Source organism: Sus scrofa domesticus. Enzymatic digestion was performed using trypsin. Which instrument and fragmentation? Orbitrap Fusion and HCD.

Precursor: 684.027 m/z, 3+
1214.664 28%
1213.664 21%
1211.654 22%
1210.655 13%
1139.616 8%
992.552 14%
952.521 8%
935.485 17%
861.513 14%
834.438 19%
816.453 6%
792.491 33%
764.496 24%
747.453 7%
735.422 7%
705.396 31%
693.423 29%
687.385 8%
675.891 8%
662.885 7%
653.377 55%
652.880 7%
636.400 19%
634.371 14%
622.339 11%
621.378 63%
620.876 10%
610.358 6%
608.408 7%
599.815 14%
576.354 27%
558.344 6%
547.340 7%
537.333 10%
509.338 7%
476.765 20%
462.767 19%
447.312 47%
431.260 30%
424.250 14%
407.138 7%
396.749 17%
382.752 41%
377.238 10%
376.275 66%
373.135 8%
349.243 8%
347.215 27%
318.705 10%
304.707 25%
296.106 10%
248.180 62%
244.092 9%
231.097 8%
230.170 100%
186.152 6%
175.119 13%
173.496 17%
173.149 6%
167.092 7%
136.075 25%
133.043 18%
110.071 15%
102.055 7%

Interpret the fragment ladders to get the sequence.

The neutral mass is 2049.059 Da for the 3+ precursor at m/z 684.027.

y ions read from the C-terminal end; the starting point is water plus a proton (19.018):
y1 376.275: +357.257 = K(+229.16)
y2 447.312: +71.037 = A
y3 576.354: +129.042 = E
y4 705.396: +129.042 = E
y5 834.438: +129.042 = E
y6 935.485: +101.047 = T
Last y -> MH+ (whole peptide): 1114.58 = a stretch that the mass alone does not identify

b series | from N-terminus | start H+ (1.007):
b1 424.250: +423.243 = H(+57.02) with the terminal +229.16
b2 537.333: +113.083 = L/I
b3 636.400: +99.067 = V
b4 693.423: +57.023 = G
b5 792.491: +99.068 = V
b6 952.521: +160.030 = C(+57.02)

Joining the ladders at b 952.521 and y 935.485: 163.07 = Y

Match = [+229.1629]-H[+57.0215]LVGVC[+57.0215]YTEEEAK[+229.1629], mass (calc.) = 2049.061 Da. Note that the steps do not separate L from I.

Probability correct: 0.90
Identified fragments: 230.170 intact tag, 376.275 y(1), 447.312 y(2), 792.491 b(5), 705.396 y(4), 693.423 b(4), 576.354 y(3), 347.215 b(4)^2, 136.075 imm. Y, 764.496 a(5), 476.765 b(6)^2, 834.438 y(5), 636.400 b(3), 133.043 imm. C(cam), 396.749 b(5)^2, 935.485 y(6), 110.071 imm. H, 599.815 b(8)-H2O^2, 424.250 b(1), 537.333 b(2), 318.705 b(3)^2, 687.385 y(4)-H2O, 952.521 b(6), 102.055 imm. E, 509.338 a(2), 608.408 a(3), 558.344 y(3)-H2O